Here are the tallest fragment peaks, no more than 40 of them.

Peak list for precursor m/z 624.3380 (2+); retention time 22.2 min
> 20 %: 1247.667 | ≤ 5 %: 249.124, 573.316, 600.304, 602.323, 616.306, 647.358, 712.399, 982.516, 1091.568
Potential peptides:
1. TFAAQRPVAMR [toss-up]
Precursor neutral mass: 1246.661 Da
Assigned peaks: 573.32 [y5], 249.12 [b2], 712.40 [y6-NH3], 982.52 [y9-NH3], 1247.67 [parent]

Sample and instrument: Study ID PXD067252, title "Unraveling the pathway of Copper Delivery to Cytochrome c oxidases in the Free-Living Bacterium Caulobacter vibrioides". The sample material stems from Caulobacter vibrioides NA1000. Sample conditions: strain: NA1000; material: whole cells. The peptides come from proteins digested with trypsin. Instrument = timsTOF Pro.